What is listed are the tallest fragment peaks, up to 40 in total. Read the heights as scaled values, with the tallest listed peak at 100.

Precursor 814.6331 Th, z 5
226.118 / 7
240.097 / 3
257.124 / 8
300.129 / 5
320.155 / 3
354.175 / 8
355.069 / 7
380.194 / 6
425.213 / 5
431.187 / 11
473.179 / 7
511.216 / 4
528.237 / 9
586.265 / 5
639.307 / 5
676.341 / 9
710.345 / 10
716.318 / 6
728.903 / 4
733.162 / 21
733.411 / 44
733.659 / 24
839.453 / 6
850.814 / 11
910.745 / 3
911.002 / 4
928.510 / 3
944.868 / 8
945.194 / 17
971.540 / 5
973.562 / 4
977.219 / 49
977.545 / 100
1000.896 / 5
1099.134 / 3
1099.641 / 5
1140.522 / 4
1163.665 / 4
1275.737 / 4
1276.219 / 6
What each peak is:
973.56,y9
1099.13,y20^2+
850.81,y23^3+
944.87,y26^3+
977.22,y27^3+
1000.90,y28^3+
431.19,b4
528.24,b5
716.32,b7
1140.52,b11
511.22,b5-NH3
354.18,internal QQP
380.19,internal PPGQ
425.21,internal PQQA
639.31,internal PSTPQQ
977.55,y27^3+ iso1
1099.64,y20^2+ iso1
Rank 1: SSQQPSTPQQAPPGQPQQGTFVAHKEIKLTLLNKAADK
Confidence: uncertain, 60%
Measured neutral mass: 4068.129 Da

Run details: In terms of species, the sample is from Homo sapiens. Digest: trypsin. Fragmentation by HCD.